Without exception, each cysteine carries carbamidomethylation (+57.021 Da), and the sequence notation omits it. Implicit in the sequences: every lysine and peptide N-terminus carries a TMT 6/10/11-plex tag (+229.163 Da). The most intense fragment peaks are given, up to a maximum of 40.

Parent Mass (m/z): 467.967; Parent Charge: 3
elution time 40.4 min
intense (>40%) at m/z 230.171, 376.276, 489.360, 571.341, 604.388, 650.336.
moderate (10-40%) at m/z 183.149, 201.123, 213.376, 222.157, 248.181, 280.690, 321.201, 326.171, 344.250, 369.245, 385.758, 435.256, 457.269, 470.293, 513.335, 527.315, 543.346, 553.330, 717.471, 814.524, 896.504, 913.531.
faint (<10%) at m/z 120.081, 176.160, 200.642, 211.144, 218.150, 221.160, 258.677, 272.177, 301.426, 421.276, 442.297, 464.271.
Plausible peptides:
  RTTPLDLK, probability 0.99
Modified residues: only the fixed ones
Molecular formula: C57[13C]8H114N14[15N]2O17
Monoisotopic mass: 1400.8757 Da
Explained intensity: 62%
Cleavages seen: 5 of 7
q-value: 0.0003
Protein's organism: Mus musculus
Stretches of unproven order: R1-T3
What each peak is: 183.149 internal-PL-CO | 211.144 internal-PL | 230.171 intact tag | 326.171 internal-PLD | 376.276 y1 | 457.269 b6²⁺ | 470.293 b2-NH3 | 489.360 y2 | 571.341 b3-NH3 | 604.388 y3 | 717.471 y4 | 814.524 y5 | 896.504 b6-NH3 | 913.531 b6

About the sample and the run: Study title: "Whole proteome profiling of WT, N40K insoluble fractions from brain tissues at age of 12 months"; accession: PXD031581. This sample is of Mus musculus origin. Sample details: run type: fraction series; material: hippocampus; time: 12 months of age; extract: RIPA-insoluble fraction (8 M urea, 2% SDS); tmt mix: wild type and N40K transgenic; fraction: 15. Enzyme used for proteolysis: trypsin. MS2 spectra: HCD, acquired on Q Exactive HF.